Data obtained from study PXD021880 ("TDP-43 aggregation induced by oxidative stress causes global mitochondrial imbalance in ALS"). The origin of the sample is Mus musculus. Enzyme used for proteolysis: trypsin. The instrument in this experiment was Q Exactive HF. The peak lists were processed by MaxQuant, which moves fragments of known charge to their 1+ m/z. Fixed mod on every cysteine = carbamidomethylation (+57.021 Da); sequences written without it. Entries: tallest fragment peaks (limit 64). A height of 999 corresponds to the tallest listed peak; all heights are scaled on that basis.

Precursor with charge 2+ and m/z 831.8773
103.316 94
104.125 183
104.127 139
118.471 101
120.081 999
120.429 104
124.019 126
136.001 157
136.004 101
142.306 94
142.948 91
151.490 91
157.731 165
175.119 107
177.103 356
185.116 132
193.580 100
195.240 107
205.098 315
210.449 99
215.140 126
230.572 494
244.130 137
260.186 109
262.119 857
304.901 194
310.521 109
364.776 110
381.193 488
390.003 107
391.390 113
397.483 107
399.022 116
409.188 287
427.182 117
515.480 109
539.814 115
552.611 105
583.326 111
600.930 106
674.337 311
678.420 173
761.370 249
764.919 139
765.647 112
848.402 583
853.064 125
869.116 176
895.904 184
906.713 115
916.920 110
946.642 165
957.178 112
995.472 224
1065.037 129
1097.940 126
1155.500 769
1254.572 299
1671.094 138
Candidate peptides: {"GFGFVCFSSPEEATK": "99%"}
Theoretical neutral mass: 1661.7396 Da | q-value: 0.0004 | Measured neutral mass: 1661.740 Da | Order taken from the database: G1-F2, P10-K15
Interpreted peaks:
103.316 94 unknown
104.125 183 unknown
104.127 139 unknown
118.471 101 unknown
120.081 999 imm(F)
120.429 104 unknown
124.019 126 unknown
136.001 157 unknown
136.004 101 unknown
142.306 94 unknown
142.948 91 unknown
151.490 91 unknown
157.731 165 unknown
175.119 107 unknown
177.103 356 a2
185.116 132 unknown
193.580 100 unknown
195.240 107 unknown
205.098 315 b2
210.449 99 unknown
215.140 126 unknown
230.572 494 unknown
244.130 137 unknown
260.186 109 unknown
262.119 857 b3
304.901 194 unknown
310.521 109 unknown
364.776 110 unknown
381.193 488 y7++
390.003 107 unknown
391.390 113 unknown
397.483 107 unknown
399.022 116 unknown
409.188 287 b4
427.182 117 internal PEEA
515.480 109 unknown
539.814 115 unknown
552.611 105 unknown
583.326 111 unknown
600.930 106 unknown
674.337 311 y6
678.420 173 unknown
761.370 249 y7
764.919 139 unknown
765.647 112 unknown
848.402 583 y8
853.064 125 unknown
869.116 176 unknown
895.904 184 unknown
906.713 115 unknown
916.920 110 unknown
946.642 165 unknown
957.178 112 unknown
995.472 224 y9
1065.037 129 unknown
1097.940 126 unknown
1155.500 769 y10
1254.572 299 y11
1671.094 138 unknown